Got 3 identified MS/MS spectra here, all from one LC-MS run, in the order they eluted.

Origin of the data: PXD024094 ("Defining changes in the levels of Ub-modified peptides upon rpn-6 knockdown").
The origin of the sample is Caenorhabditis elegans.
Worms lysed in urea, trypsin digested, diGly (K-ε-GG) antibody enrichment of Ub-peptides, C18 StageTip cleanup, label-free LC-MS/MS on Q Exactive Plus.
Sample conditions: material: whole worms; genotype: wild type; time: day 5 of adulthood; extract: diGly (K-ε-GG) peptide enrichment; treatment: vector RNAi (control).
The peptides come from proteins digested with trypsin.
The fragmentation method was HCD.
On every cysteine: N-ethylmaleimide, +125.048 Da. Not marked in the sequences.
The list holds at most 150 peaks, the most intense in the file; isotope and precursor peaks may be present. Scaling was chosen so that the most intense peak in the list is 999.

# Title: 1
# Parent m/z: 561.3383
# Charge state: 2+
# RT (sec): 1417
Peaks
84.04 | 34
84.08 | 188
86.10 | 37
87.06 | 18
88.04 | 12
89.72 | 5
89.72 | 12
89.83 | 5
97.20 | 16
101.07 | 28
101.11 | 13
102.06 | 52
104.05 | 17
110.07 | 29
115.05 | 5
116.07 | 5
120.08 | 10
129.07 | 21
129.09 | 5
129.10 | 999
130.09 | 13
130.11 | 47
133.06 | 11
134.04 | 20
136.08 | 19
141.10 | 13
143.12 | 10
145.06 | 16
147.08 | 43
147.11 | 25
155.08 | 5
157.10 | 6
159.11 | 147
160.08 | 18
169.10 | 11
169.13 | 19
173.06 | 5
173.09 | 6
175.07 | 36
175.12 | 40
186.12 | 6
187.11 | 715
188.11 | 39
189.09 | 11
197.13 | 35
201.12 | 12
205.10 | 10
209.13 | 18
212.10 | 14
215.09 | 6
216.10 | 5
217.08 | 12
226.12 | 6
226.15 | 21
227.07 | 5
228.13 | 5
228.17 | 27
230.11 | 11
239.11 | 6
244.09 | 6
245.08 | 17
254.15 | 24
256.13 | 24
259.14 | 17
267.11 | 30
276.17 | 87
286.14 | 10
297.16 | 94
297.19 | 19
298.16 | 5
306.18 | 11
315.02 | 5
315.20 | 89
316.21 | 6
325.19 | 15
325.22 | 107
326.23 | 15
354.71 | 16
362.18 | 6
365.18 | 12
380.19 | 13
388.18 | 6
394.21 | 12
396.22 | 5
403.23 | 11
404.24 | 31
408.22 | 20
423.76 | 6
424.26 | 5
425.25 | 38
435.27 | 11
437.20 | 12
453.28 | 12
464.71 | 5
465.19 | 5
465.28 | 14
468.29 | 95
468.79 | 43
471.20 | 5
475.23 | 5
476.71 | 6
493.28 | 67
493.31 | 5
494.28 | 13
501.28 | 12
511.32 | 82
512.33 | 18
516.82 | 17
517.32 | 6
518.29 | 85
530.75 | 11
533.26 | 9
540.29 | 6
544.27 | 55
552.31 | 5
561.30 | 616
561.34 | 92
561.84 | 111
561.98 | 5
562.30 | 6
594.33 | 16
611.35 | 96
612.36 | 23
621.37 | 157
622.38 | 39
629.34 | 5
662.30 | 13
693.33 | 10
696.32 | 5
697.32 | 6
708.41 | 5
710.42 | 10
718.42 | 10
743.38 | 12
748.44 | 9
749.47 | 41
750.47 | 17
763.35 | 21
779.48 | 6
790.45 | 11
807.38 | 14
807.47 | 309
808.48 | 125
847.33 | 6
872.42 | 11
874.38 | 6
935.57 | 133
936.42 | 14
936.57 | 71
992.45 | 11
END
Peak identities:
- 84.04: imm Q-17
- 84.08: imm K-17
- 101.07: imm Q
- 101.11: imm K
- 159.11: a2
- 169.10: b2-18
- 187.11: b2
- 188.11: b2 iso1
- 297.16: int(PAQ)
- 297.19: b3-18
- 298.16: int(PAQ) iso1
- 306.18: b6^2
- 315.20: b3
- 316.21: b3 iso1
- 325.19: int(QPV)
- 325.22: int(VKP)
- 326.23: int(VKP) iso1
- 354.71: b7^2
- 394.21: int(PAQP)
- 396.22: int(AQPV)
- 404.24: b8^2
- 425.25: int(KPAQ)
- 453.28: int(QPVK)
- 465.28: b5-18
- 468.29: b9^2
- 468.79: b9^2 iso1
- 493.28: int(PAQPV)
- 494.28: int(PAQPV) iso1
- 511.32: y5
- 512.33: y5 iso1
- 516.82: b10^2
- 517.32: b10^2 iso1
- 561.34: prec^2
- 561.84: prec^2 iso1
- 594.33: b6-17
- 611.35: b6
- 612.36: b6 iso1
- 621.37: int(PAQPVK)
- 622.38: int(PAQPVK) iso1
- 708.41: b7
- 710.42: y7
- 779.48: a8
- 790.45: b8-17
- 807.47: b8
- 808.48: b8 iso1
- 935.57: b9
- 936.57: b9 iso1
Suggested sequence: SVKPAQPVKPA, probability 99%
Theoretical neutral mass: 1120.6604 Da | Order not fixed by the main ion series: S1-V2, A5-Q6

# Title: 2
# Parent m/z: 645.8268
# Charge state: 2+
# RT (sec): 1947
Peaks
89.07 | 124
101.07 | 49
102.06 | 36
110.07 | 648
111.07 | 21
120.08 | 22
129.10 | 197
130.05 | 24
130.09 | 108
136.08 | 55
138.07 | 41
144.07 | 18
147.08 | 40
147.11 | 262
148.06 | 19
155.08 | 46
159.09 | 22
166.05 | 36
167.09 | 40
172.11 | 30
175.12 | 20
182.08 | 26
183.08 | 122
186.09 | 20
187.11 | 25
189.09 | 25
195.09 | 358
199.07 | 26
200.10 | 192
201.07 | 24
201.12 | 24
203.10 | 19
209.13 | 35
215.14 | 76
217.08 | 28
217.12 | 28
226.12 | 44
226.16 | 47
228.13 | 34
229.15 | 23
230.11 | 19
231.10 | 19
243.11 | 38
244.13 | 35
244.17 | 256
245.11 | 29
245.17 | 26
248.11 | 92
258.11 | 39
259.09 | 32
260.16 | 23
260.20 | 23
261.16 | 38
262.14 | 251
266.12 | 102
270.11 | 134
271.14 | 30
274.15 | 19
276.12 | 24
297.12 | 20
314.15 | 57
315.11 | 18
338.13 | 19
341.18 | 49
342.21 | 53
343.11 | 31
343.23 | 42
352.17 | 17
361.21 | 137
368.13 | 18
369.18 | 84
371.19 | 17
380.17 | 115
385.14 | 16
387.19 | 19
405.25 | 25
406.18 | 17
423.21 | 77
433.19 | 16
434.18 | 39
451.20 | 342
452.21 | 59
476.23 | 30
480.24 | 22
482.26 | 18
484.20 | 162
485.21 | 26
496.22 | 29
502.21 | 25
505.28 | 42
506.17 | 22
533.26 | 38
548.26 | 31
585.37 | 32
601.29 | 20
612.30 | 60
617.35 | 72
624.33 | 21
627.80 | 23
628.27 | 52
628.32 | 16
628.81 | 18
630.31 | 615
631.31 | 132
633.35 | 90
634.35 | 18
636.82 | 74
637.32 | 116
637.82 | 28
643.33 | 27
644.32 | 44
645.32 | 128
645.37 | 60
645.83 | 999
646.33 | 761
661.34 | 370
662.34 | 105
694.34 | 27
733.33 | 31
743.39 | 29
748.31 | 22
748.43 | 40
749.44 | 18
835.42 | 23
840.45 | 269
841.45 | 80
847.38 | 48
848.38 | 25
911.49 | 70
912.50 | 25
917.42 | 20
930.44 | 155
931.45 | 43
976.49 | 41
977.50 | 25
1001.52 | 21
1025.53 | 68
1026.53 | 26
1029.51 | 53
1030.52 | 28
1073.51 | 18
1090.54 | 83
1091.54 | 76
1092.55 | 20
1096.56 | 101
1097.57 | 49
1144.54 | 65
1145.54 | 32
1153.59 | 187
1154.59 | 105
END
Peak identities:
- 110.07: imm H
- 111.07: imm H iso1
- 129.10: y1-18
- 130.09: y1-17
- 147.11: y1
- 155.08: int(PG)
- 167.09: a2
- 186.09: int(AN)
- 195.09: b2
- 243.11: int(GAN)
- 244.13: y2-18
- 245.11: y2-17
- 248.11: b3-18
- 262.14: y2
- 266.12: b3
- 270.11: int(PGD)
- 314.15: int(GANA)
- 352.17: a4
- 361.21: y3
- 369.18: int(PGDV)
- 380.17: b4
- 423.21: a5
- 433.19: b5-18
- 434.18: b5-17
- 451.20: b5
- 452.21: b5 iso1
- 476.23: y4
- 480.24: int(PLPGD)
- 484.20: int(PGDVD)
- 485.21: int(PGDVD) iso1
- 533.26: y5
- 548.26: b6
- 612.30: y6-18
- 630.31: y6
- 631.31: y6 iso1
- 633.35: a7
- 634.35: a7 iso1
- 636.82: prec-18^2
- 637.32: prec-17^2
- 637.82: prec-17^2 iso1
- 643.33: b7-18
- 645.83: prec^2
- 646.33: prec^2 iso1
- 661.34: b7
- 662.34: b7 iso1
- 743.39: y7
- 840.45: y8
- 841.45: y8 iso1
- 911.49: y9
- 930.44: b10
- 931.45: b10 iso1
- 1025.53: y10
- 1026.53: y10 iso1
- 1029.51: b11
- 1030.52: b11 iso1
- 1096.56: y11
- 1097.57: y11 iso1
- 1144.54: b12
- 1145.54: b12 iso1
- 1153.59: y12
- 1154.59: y12 iso1
Suggested sequence: HGANAPLPGDVDK, probability 99%
Theoretical neutral mass: 1289.6364 Da | Order not fixed by the main ion series: none

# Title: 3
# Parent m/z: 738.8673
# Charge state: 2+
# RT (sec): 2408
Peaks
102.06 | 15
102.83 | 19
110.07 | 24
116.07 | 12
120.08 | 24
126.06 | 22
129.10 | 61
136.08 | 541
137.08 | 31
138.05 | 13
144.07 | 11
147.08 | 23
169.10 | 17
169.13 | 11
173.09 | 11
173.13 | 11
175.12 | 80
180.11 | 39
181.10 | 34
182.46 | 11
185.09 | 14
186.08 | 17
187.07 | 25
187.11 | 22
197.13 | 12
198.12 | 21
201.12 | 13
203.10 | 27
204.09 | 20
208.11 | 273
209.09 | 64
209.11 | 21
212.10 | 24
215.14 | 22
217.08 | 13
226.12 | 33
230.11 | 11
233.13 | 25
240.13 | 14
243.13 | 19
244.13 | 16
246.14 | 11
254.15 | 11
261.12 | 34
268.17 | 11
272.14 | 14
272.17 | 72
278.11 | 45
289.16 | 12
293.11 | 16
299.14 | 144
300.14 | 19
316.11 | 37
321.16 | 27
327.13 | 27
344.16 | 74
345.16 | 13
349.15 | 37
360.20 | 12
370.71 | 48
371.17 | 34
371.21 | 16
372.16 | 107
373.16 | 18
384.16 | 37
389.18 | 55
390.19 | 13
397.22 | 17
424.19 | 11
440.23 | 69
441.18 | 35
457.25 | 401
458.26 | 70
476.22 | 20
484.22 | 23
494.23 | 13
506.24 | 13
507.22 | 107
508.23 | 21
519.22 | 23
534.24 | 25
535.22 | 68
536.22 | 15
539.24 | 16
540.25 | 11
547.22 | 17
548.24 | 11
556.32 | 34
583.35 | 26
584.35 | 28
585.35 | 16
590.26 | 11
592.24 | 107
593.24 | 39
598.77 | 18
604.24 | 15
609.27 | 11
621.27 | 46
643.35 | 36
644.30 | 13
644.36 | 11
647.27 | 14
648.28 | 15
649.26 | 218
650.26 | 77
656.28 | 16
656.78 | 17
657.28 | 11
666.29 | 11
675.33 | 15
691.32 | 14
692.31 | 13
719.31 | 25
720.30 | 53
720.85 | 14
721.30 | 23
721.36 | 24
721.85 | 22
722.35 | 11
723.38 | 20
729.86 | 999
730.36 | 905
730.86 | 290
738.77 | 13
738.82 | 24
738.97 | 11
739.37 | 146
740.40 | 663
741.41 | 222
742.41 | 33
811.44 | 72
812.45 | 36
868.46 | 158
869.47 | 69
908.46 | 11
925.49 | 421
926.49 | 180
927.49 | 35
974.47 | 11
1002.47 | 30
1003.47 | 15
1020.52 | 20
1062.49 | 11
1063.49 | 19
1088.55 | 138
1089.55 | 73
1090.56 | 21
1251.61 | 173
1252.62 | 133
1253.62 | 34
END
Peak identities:
- 136.08: imm Y
- 137.08: imm Y iso1
- 169.10: int(AP)
- 169.13: int(VP-28)
- 175.12: y1
- 185.09: int(PS)
- 187.11: int(SV)
- 197.13: int(VP)
- 198.12: a2
- 208.11: b2-18
- 209.09: b2-17
- 209.11: b2-18 iso1
- 226.12: b2
- 233.13: int(PY-28)
- 261.12: int(PY)
- 268.17: int(VPA)
- 272.14: y2-17
- 278.11: int(YGG)
- 289.16: y2
- 299.14: int(YY-28)
- 300.14: int(YY-28) iso1
- 327.13: int(YY)
- 349.15: int(YGGA)
- 360.20: y3
- 370.71: y7^2
- 371.17: b3-18
- 371.21: y7^2 iso1
- 372.16: b3-17
- 373.16: b3-17 iso1
- 384.16: int(YYG)
- 389.18: b3
- 390.19: b3 iso1
- 397.22: y8-18^2
- 424.19: int(PYY)
- 440.23: y4-17
- 441.18: int(YYGG)
- 457.25: y4
- 458.26: y4 iso1
- 534.24: b4-18
- 535.22: b4-17
- 536.22: b4-17 iso1
- 556.32: y5
- 592.24: b5-17
- 593.24: b5-17 iso1
- 609.27: b5
- 643.35: y6
- 644.36: y6 iso1
- 648.28: b6-18
- 649.26: b6-17
- 650.26: b6-17 iso1
- 666.29: b6
- 719.31: b7-18
- 720.30: b7-17
- 721.30: b7-17 iso1
- 723.38: y7-17
- 729.86: prec-18^2
- 730.36: prec-18^2 iso1
- 730.86: prec-18^2 iso2
- 811.44: y8
- 812.45: y8 iso1
- 868.46: y9
- 869.47: y9 iso1
- 908.46: y10-17
- 925.49: y10
- 926.49: y10 iso1
- 927.49: y10 iso2
- 1002.47: b10-18
- 1003.47: b10-18 iso1
- 1088.55: y11
- 1089.55: y11 iso1
- 1090.56: y11 iso2
- 1251.61: y12
- 1252.62: y12 iso1
- 1253.62: y12 iso2
Suggested sequence: QPYYGGAPSVPANR, probability 99%
Theoretical neutral mass: 1475.7157 Da | Order not fixed by the main ion series: Q1-P2